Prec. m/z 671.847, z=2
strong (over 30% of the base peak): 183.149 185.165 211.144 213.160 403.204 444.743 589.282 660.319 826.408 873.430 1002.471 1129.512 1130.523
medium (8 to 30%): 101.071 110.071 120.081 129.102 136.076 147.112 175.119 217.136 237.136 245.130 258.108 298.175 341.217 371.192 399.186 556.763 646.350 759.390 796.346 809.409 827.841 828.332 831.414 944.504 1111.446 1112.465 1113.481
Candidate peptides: {"VLQENVAWGNGR": "99%"}
Mods: none; Molecular formula: C58H91N19O18; Monoisotopic mass: 1341.6789 Da; Protein match: IgGFc-binding protein (FCGBP, Q9Y6R7); Organism: Homo sapiens; Measured neutral mass: 1341.679 Da; Specificity: one end was not made by the enzyme; Residues whose order the peaks leave open: V1-L2, G9-G11
Fragment annotation: 175.119 [y1], 403.204 [y4], 589.282 [y5], 660.319 [y6], 759.390 [y7], 873.430 [y8], 1002.471 [y9], 1130.523 [y10], 213.160 [b2], 341.217 [b3], 556.763 [y10-H2O 2+], 185.165 [a2], 258.108 [QE internal], 371.192 [LQE internal], 101.071 [imm. Q]

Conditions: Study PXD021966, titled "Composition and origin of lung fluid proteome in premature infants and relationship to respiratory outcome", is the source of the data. The sample originates from Homo sapiens. Global proteomics of tracheal aspirate and plasma from intubated extremely premature infants with lung injury, to find the composition and origin of lung fluid proteins and candidate biomarkers of later respiratory outcome. This deposit contains tracheal aspirate and plasma runs from different infants. Conditions of this sample: material: tracheal aspirate; clinical group: intubated premature infant with lung injury. Protein cleavage by trypsin. The mass spectrometer used was Q Exactive, with HCD as the fragmentation method.